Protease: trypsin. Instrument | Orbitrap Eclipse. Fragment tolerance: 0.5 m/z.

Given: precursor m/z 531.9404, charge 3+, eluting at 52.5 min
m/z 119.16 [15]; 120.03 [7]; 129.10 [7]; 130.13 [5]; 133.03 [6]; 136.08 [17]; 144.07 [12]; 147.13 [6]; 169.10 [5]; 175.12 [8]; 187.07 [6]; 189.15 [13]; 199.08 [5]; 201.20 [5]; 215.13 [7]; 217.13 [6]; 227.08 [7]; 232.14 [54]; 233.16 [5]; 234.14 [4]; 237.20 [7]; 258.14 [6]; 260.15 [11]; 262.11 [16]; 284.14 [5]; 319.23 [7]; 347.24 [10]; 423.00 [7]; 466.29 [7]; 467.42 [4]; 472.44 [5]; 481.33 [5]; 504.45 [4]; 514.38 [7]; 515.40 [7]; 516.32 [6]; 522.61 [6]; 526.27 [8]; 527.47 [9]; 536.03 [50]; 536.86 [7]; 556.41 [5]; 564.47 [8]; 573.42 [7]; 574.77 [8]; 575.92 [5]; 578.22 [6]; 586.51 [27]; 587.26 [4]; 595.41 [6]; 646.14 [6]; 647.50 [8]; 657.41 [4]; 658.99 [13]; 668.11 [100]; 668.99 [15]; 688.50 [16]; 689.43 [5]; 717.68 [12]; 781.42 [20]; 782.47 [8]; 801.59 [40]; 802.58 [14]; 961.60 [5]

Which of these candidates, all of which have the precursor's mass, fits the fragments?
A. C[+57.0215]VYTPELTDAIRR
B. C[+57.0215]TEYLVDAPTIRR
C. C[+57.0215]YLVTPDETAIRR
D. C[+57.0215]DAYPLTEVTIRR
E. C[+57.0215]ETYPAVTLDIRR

Answer: A, C[+57.0215]VYTPELTDAIRR.

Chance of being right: 99%
Fragment matches: a1 133.03 | Imm-Y 136.08 | y1 175.12 | a2 232.14 | b2 260.15 | y4 515.40 | y9^2+ 536.03 | y10^2+ 586.51 | y11-H2O^2+ 658.99 | y11^2+ 668.11 | y12^2+ 717.68